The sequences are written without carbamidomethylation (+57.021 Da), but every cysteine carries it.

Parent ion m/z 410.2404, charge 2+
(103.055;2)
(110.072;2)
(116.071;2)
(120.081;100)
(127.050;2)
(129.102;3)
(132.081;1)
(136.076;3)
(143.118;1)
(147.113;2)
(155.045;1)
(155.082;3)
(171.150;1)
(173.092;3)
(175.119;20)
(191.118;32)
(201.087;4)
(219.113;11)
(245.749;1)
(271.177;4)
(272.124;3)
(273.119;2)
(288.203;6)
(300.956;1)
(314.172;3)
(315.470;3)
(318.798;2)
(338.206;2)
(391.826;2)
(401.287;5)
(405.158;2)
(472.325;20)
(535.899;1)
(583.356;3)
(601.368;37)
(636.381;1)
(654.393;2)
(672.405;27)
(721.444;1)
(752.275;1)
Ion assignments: 175.119 (y_1 +R) | 288.203 (y_2 +L) | 401.287 (y_3 +L) | 472.325 (y_4 +A) | 601.368 (y_5 +E) | 672.405 (y_6 +A) | 219.113 (b_2 +FA) | 271.177 (y_2-NH3) | 583.356 (y_5-H2O) | 654.393 (y_6-H2O) | 191.118 (a_2) | 173.092 (int AE-CO) | 201.087 (int AE) | 272.124 (int AEA) | 314.172 (int EAL) | 120.081 (imm(F))
Ranking:
1. FAEALLR, probability 99%
Mods: none
Mass error: +1.5 ppm
Matched intensity: 87%
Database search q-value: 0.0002
Protein: Ribosomal RNA small subunit methyltransferase G (At2g45990, A0A178W200)
Neutral mass: 818.466 Da

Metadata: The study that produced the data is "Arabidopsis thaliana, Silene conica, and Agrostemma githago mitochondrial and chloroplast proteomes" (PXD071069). The study asks how loss of mitochondrial tRNA and ribosomal protein genes has reshaped the mitochondrial translation machinery, by comparing proteomes of purified mitochondria, purified chloroplasts and total leaf tissue across flowering plants with different mitochondrial gene content. Two biological replicates were taken per species and sample type. This subset holds the Arabidopsis thaliana purified chloroplast replicates. Experimental condition: organism: Arabidopsis thaliana; strain: Col-0; material: purified chloroplasts from rosette leaves; time: about 9 weeks after sowing; medium: potting mix, short day (10 h light); extract: PreOmics iST lysis, S-trap tryptic digest. Protein digestion was performed with trypsin. Data were collected with HCD fragmentation on Q Exactive HF.